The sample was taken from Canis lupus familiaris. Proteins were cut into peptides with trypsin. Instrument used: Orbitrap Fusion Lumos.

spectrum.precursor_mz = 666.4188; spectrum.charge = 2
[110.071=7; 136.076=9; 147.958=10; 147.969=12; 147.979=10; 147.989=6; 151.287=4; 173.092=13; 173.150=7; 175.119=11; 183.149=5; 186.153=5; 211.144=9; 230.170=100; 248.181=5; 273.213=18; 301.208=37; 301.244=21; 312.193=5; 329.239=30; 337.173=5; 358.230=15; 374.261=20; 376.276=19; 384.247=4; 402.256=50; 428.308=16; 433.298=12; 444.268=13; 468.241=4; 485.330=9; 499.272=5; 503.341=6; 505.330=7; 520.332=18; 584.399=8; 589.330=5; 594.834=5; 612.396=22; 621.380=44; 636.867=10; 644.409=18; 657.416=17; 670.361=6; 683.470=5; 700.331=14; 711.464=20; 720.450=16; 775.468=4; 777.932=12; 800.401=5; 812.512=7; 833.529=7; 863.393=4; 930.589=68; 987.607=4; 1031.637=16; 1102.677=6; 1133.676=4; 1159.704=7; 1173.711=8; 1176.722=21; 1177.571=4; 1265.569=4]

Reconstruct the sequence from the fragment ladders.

Taking the precursor at m/z 666.4188 with its charge of 2+, we get a neutral mass of 1330.823 Da.

y ladder (C-terminus first), start = water + proton (19.018):
y1 376.276: +357.258 = K(+229.16)
y2 433.298: +57.022 = G
y3 520.332: +87.034 = S
y4 621.380: +101.048 = T
y5 720.450: +99.070 = V
y6 833.529: +113.079 = L/I
y7 930.589: +97.060 = P
y8 1031.637: +101.048 = T
Final y -> MH+: 300.19 = A with the terminal +229.16

b-ion series, N-terminus onward, starting at 1.007 (a proton):
b1 301.208: +300.201 = A with the terminal +229.16
b2 402.256: +101.048 = T
b4 612.396: +210.140 = a gap, perhaps L/I + P
b5 711.464: +99.068 = V
b6 812.512: +101.048 = T
Delta (MH+ - H2O - last b): 501.31 = unidentified residues

Peptide match [+229.1629]-ATPLVTSGK[+229.1629]; calc. mass 1330.823 Da. Caveat: nothing in these steps tells L from I.

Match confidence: almost certain
Annotation: 183.149 is internal PL-CO, 211.144 is internal PL, 230.170 is cleaved tag, 273.213 is a1, 301.208 is b1, 312.193 is internal TPL, 374.261 is a2, 376.276 is y1, 384.247 is b2-H2O, 402.256 is b2, 433.298 is y2, 520.332 is y3, 584.399 is a4, 612.396 is b4, 621.380 is y4, 657.416 is parent-H2O++, 683.470 is a5, 711.464 is b5, 720.450 is y5, 812.512 is b6, 833.529 is y6, 930.589 is y7, 1031.637 is y8